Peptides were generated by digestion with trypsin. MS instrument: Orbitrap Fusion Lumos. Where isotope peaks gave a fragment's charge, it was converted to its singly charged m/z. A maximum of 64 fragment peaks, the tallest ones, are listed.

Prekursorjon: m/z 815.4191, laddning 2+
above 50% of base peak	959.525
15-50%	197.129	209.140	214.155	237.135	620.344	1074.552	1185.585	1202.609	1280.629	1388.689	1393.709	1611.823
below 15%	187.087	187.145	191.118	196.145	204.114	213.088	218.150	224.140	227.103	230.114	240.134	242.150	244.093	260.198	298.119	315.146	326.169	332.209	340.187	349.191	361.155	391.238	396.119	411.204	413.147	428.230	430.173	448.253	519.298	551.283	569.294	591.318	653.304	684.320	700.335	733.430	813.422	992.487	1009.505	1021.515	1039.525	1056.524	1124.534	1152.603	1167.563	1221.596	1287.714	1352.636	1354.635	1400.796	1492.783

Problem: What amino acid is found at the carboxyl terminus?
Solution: K = lysine.

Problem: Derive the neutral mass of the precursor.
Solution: By the relation M = (m/z − 1.00728) × 2, M is 1628.824 Da.

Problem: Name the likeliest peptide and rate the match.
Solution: HVIGVDMSSIIEMAK 98%

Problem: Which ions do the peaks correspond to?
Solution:
209.140	a2
218.150	y2
237.135	b2
332.209	b3-H2O
349.191	y3
411.204	b8-H2O(2+)
591.318	y5
992.487	y9-NH3
1009.505	y9
1021.515	b10-H2O
1039.525	b10
1124.534	y10
1152.603	b11
1280.629	y12
1393.709	y13
1492.783	y14
Probable co-eluting peptide: QLWQDPELTQMLK [z=2] - b2 242.150, y2 260.198, y3 391.238, b3 428.230, y4 519.298, y5 620.344, y6 733.430, y8 959.525, y9 1074.552, y10 1202.609, y11 1388.689